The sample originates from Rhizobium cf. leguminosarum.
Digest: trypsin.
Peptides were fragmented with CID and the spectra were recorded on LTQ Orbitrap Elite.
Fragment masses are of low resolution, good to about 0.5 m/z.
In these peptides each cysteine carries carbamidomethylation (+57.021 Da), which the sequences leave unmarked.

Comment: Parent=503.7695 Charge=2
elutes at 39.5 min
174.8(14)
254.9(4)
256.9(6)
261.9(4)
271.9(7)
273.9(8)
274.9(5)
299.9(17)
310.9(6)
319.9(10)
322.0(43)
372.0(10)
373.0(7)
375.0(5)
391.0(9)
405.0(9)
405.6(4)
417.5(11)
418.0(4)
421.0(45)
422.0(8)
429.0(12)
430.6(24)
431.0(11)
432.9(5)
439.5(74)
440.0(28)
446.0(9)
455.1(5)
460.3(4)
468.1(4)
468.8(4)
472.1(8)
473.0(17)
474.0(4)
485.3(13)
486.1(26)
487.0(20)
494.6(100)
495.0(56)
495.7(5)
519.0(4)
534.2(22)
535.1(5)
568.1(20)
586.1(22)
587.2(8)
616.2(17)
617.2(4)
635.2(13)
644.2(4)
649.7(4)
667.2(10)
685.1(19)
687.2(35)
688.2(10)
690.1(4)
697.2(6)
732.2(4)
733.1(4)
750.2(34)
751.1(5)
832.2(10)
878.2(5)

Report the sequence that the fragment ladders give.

The precursor m/z of 503.7695 at charge 2+ translates to a neutral mass of 1005.524 Da.

y series read C-terminus first; origin at water plus a proton (19.018):
y1 174.8: +155.8 = R
y2 322.0: +147.2 = F
y3 421.0: +99.0 = V
y4 534.2: +113.2 = L/I
y5 635.2: +101.0 = T
y6 750.2: +115.0 = D
y7 878.2: +128.0 = K/Q
What is left from the last y ion to MH+: 128.3 = maybe K/Q, or A + G; order not shown

b series (read from the N-terminus; start 1.007, a proton):
b 256.9: +255.9 = a mass that would fit K/Q + K/Q
b 372.0: +115.1 = D
b 473.0: +101.0 = T
b 586.1: +113.1 = L/I
b 685.1: +99.0 = V
b 832.2: +147.1 = F
From the end of the b ladder to the whole peptide (MH+, less water): 156.3 = R

So far the sequence reads [128.3 Da](K/Q)DTLVFR, with masses in place of the unread parts. Each L may be isoleucine.

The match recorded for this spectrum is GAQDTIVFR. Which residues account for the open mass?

128.3 Da is GA, whose residues add up to 128.059.
Calculated mass 1005.524 Da; observed 1005.524 Da.

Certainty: 0.99
Fragment matches: [(174.8, "y1"), (322.0, "y2"), (421.0, "y3"), (534.2, "y4"), (635.2, "y5"), (750.2, "y6"), (878.2, "y7"), (439.5, "y7^2"), (256.9, "b3"), (372.0, "b4"), (473.0, "b5"), (586.1, "b6"), (685.1, "b7"), (832.2, "b8"), (732.2, "y6-H2O"), (455.1, "b5-H2O"), (568.1, "b6-H2O"), (667.2, "b7-H2O"), (494.6, "precursor-H2O^2"), (422.0, "y3 M+1"), (474.0, "b5 M+1"), (535.1, "y4 M+1"), (587.2, "b6 M+1"), (751.1, "y6 M+1")]